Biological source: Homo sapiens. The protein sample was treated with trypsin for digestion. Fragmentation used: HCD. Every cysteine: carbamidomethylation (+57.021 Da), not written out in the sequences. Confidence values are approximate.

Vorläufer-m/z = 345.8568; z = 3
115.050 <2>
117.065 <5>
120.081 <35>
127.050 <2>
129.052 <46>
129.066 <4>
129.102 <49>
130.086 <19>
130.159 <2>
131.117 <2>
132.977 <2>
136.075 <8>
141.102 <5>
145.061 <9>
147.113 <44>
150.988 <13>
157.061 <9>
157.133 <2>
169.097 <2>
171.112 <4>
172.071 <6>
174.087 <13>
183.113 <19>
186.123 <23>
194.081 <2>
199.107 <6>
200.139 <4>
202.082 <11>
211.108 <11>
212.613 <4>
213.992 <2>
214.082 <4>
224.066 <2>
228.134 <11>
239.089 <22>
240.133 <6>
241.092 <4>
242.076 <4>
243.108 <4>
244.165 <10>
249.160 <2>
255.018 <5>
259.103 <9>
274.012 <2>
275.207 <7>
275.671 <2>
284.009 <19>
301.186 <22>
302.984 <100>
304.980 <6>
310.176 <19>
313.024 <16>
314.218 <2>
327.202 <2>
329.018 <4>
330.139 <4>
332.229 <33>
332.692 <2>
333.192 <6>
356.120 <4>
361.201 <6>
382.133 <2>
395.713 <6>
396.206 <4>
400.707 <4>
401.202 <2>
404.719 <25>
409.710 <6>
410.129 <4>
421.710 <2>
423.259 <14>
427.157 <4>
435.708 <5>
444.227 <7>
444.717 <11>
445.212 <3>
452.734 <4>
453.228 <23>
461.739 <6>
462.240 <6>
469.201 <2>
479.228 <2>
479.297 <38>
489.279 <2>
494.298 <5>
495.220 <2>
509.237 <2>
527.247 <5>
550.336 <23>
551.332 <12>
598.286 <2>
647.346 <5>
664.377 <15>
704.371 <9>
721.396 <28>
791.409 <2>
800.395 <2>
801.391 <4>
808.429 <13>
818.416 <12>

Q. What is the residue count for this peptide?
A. 10 residues long.

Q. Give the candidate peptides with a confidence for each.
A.
- LNSGNAFGKK - 0.99

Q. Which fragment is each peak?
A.
147.11,y1
275.21,y2
332.23,y3
479.30,y4
550.34,y5
275.67,y5++
664.38,y6
332.69,y6++
721.40,y7
361.20,y7++
808.43,y8
404.72,y8++
461.74,y9++
228.13,b2
129.10,y1-H2O
130.09,y1-NH3
314.22,y3-H2O
647.35,y6-NH3
704.37,y7-NH3
791.41,y8-NH3
395.71,y8-H2O++
396.21,y8-NH3++
452.73,y9-H2O++
453.23,y9-NH3++
211.11,b2-NH3
469.20,b5-NH3
200.14,a2
241.09,int NSG-H2O
243.11,int GNA
259.10,int NSG
330.14,int SGNA
333.19,int FGK
120.08,imm F
462.24,y9++ isotope